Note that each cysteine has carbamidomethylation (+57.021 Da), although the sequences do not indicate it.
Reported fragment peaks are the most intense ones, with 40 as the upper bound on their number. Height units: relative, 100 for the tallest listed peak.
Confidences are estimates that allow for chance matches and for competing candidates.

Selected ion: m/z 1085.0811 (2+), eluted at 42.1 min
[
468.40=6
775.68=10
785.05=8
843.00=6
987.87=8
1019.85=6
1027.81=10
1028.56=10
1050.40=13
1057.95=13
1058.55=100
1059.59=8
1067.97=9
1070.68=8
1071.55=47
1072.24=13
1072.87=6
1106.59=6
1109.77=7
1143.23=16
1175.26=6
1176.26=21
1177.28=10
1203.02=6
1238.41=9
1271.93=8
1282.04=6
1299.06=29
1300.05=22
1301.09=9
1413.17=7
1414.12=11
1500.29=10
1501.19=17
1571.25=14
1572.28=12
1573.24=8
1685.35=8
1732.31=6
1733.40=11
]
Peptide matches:
1. DGITVIASNPVDVITHVYQK - 85%
Mods: none
Molecular formula: C97H157N25O31
Theoretical neutral mass: 2168.1477 Da
Share of listed intensity explained: 25%
Cleavages seen: 8 of 19
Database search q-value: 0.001
Neutral mass: 2168.148 Da
Peptide ends: one end was not made by the enzyme
Fragment annotation: 775.68: y6, 987.87: y8 +VI, 1299.06: y11 +PVD, 1413.17: y12 +N, 1571.25: y14 +AS, 1027.81: y19++, 1067.97: b11, 1732.31: b17, 468.40: b5-H2O, 1300.05: y11 M+1, 1572.28: y14 M+1

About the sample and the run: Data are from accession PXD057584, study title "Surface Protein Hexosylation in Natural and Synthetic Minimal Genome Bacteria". Species in the dataset: Mycoplasmoides genitalium G37 and Mycoplasma mycoides subsp. capri str. GM12. Stationary-phase cells grown in SP4 with maltose, PBS-washed, osmotically lysed, membranes pelleted at 36,000 x g; Rapigest, reduction/alkylation, trypsin/Lys-C digest, C18 cleanup; nanoLC C18 on Orbitrap Velos Pro, top-18 CID DDA. Experimental condition: strain: JCVI-Syn3A; material: membrane-enriched cell fraction; genotype: synthetic minimal genome; medium: SP4 medium with 3 mg/mL maltose; time: stationary phase; extract: trypsin/Lys-C digest, C18 cleanup. The protease here was trypsin. Instrument for these spectra: LTQ Orbitrap Velos Pro. Fragment tolerance: 0.5 m/z.